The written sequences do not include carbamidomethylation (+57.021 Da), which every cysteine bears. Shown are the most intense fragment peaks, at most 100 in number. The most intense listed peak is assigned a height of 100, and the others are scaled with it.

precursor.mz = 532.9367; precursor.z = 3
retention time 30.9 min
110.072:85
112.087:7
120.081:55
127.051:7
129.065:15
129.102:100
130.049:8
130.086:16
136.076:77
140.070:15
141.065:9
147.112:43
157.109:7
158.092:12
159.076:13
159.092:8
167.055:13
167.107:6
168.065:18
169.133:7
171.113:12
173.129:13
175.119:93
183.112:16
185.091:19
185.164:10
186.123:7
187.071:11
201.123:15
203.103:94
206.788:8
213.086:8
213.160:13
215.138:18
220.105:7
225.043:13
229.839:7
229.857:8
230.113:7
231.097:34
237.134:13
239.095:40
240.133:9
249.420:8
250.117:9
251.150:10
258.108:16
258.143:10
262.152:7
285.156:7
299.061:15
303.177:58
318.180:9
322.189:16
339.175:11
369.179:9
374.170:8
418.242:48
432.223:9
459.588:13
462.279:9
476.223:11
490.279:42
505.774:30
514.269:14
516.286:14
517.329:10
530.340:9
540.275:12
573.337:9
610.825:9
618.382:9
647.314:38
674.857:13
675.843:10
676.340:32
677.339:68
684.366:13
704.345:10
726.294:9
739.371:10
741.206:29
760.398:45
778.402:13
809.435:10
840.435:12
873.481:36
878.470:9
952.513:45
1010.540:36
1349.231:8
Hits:
1. TEEQVHLLNDGVSR - 0.99
Matched intensity: 32%
Bonds covered: 8 of 13
Species: Toxoplasma gondii
Neutral mass: 1595.788 Da
Assignments: y1 175.119 | y2 262.152 | y4 418.242 | y6 647.314 | y7 760.398 | y8 873.481 | y9 1010.540 | y9(2+) 505.774 | b2 231.097 | y1-H2O 157.109 | y1-NH3 158.092 | y11-NH3(2+) 610.825 | y12-H2O(2+) 674.857 | y13-H2O(2+) 739.371 | b2-H2O 213.086 | a2 203.103 | Imm-H 110.072 | Imm-R-NH3 112.087

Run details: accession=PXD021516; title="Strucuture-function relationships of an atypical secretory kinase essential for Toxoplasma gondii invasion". Sample organism: Toxoplasma gondii GT1. Toxoplasma gondii tachyzoites with the rhoptry kinase RON13 knocked down were compared with parental parasites. RON4 was immunoprecipitated and analysed by mass spectrometry to study the RON complex. The study aims to show how RON13 affects phosphorylation and invasion. Enzymatic digestion was performed using trypsin. Instrument of acquisition: Q Exactive Plus.